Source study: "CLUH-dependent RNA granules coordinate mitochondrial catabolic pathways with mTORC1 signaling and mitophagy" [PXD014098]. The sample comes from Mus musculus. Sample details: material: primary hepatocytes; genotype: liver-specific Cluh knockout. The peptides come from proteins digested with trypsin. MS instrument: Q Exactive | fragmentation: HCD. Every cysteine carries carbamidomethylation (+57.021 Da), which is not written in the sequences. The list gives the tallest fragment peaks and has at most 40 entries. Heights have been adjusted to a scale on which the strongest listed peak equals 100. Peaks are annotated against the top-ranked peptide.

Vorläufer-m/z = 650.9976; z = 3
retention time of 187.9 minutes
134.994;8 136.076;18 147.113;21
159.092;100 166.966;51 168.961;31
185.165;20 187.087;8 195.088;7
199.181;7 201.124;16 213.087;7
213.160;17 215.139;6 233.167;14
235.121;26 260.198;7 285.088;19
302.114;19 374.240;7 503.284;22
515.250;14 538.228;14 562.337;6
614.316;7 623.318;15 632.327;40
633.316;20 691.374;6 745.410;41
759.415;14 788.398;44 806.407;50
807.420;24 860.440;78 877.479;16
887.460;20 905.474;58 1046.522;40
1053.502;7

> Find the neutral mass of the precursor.
1949.971 Da, where the mass equals 3 times (m/z − 1.00728).

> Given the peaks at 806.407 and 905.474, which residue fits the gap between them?
With a residue mass of 99.068, valine (V) matches the gap of 99.067.

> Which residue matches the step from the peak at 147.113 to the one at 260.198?
The spacing of 113.085 matches leucine or isoleucine (L/I), whose residue mass is 113.084.

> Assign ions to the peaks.
m/z 159.092: imm. W
m/z 860.440: y7
m/z 905.474: b8
m/z 806.407: b7
m/z 788.398: b7-H2O
m/z 745.410: y6
m/z 632.327: y5
m/z 1046.522: y8
m/z 235.121: b2
m/z 503.284: y4
m/z 147.113: y1
m/z 887.460: b8-H2O
m/z 302.114: internal WD
m/z 877.479: a8
m/z 515.250: y8-NH3++
m/z 260.198: y2
m/z 614.316: y5-H2O
m/z 374.240: y3
m/z 215.139: internal LT
m/z 691.374: b6
m/z 562.337: b5

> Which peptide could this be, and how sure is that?
HPLTIEDVWDIEENLK (prob. 0.99)

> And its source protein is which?
ATP-binding cassette sub-family C member 2 (Abcc2, Q8VI47), residues 218 to 233 (not unique: other genes encoding it, 1).

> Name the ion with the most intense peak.
Ion imm. W is the peak at m/z 159.092: the immonium ion of tryptophan.

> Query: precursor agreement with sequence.
-1.3 ppm, based on a calculated m/z of 650.9984.